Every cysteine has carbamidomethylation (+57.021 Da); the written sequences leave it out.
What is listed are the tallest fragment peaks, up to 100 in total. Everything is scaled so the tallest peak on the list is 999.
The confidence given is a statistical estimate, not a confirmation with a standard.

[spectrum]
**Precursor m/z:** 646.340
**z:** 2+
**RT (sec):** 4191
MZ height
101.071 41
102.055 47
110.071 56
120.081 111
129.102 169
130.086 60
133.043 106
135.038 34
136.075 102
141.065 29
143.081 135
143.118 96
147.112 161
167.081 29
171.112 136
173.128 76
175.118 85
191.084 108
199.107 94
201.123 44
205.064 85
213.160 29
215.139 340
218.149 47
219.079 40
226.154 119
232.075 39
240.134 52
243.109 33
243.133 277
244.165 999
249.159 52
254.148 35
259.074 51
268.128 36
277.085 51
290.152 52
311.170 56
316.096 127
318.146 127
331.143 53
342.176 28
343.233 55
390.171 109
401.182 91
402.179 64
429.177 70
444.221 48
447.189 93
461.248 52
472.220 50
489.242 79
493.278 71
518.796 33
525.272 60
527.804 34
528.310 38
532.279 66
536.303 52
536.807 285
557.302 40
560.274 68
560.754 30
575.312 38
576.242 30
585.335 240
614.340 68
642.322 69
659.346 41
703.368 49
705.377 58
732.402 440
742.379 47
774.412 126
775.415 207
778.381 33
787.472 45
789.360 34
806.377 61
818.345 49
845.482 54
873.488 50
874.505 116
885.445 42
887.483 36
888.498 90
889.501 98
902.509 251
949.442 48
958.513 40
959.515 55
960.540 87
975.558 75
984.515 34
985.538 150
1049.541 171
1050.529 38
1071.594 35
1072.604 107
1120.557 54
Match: IEM[+15.9949]GLFGNAVPK [0.99]
Modifications: oxidation on M3; Chemical formula: C58H94N14O17S; Share of listed intensity explained: 50%; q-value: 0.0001
Assigned peaks: immonium E = 102.055 | immonium F = 120.081 | y1-H2O = 129.102 | y1-NH3 = 130.086 | y1 = 147.112 | a2 = 215.139 | y2-H2O = 226.154 | int GNA = 243.109 | b2 = 243.133 | y2 = 244.165 | int M[+15.9949]GL = 318.146 | int GNAV = 342.176 | y3 = 343.233 | b3 = 390.171 | b4-H2O = 429.177 | b4 = 447.189 | y10-CH4SO++ = 493.278 | y10++ = 525.272 | y5 = 528.310 | a5 = 532.279 | b5 = 560.274 | y6 = 585.335 | parent-CH4SO++ = 614.340 | y7 = 732.402 | y8 = 845.482 | b9-CH4SO = 885.445 | y9 = 902.509 | b9 = 949.442 | b10-CH4SO = 984.515 | y10-CH4SO = 985.538 | y10 = 1049.541

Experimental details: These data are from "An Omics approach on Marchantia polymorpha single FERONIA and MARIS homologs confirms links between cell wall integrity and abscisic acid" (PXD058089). Sample origin: Marchantia polymorpha. Enzyme used for proteolysis: trypsin. The spectra come from Q Exactive Plus, and fragmentation was by HCD.